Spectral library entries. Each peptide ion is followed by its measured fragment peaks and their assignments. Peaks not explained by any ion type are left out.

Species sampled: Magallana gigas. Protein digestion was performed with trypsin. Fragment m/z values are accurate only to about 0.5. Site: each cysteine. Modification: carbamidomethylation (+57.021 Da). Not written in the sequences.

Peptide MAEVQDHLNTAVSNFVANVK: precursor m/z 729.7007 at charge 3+
431.3: I = 26 y4
530.3: I = 32 y5
531.4: I = 14 y5 isotope
570.2: I = 14 b10(2+)
597.0: I = 51 b11-H2O(2+)
605.9: I = 50 b11(2+)
646.5: I = 45 b12-H2O(2+)
655.5: I = 45 b12(2+)
677.4: I = 18 y6
690.0: I = 17 b13-H2O(2+)
699.1: I = 21 b13(2+)
756.0: I = 16 b14(2+)
791.5: I = 27 y7
820.7: I = 20 b15-H2O(2+)
829.6: I = 43 b15(2+)
878.6: I = 100 y8
879.5: I = 55 y8 isotope
971.7: I = 19 b18(2+)
977.5: I = 37 y9
978.6: I = 22 y9 isotope
1021.2: I = 32 b19(2+)
1028.8: I = 17 y19(2+)
Est. probability: 0.99

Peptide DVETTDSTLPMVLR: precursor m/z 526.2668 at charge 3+
187.1: I = 8 a2
215.1: I = 10 b2
308.4: I = 61 y5(2+)
387.4: I = 7 y3
472.8: I = 59 b9-H2O(2+)
481.8: I = 38 b9(2+)
507.4: I = 9 y9-H2O(2+)
516.6: I = 16 y9(2+)
518.4: I = 11 y4
615.4: I = 100 y5
616.4: I = 20 y5 isotope
682.0: I = 71 y12(2+)
849.4: I = 16 b8
962.4: I = 11 b9
Est. probability: 0.99